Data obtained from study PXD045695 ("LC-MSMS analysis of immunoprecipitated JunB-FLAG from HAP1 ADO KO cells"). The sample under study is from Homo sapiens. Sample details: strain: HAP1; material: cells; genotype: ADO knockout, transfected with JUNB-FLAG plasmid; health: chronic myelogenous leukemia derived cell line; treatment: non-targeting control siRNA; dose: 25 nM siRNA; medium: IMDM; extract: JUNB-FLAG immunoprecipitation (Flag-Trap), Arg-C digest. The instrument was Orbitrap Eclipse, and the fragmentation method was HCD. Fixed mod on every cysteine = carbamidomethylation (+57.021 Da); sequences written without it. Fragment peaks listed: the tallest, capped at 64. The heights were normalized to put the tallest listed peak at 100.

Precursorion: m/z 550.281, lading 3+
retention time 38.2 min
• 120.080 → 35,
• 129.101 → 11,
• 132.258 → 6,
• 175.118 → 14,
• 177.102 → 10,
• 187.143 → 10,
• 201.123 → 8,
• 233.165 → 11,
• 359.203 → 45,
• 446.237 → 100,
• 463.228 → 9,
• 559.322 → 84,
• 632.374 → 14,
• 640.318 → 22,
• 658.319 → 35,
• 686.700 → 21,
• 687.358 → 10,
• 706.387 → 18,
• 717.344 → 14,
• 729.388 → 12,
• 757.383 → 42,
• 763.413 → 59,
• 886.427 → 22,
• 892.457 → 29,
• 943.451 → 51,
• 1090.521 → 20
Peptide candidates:
1. TPRSESVEGFLSPSR [99%]
PTMs: none; Intensity explained: 82%; Bond coverage: 8 of 14; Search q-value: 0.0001; Protein match: Calmodulin-regulated spectrin-associated protein 2 (CAMSAP2, Q08AD1); Location: 1308-1322; Species: Homo sapiens; Order not shown by the fragments: T1-S6, P13-S14
Annotated peaks:
imm. F 120.08
y1 175.12
int LS 201.12
y3 359.20
y4 446.24
b9-H2O(2+) 463.23
y5 559.32
b6 658.32
y6 706.39
a7 729.39
b7 757.38
y7 763.41
b8 886.43
y8 892.46
b9 943.45
b10 1090.52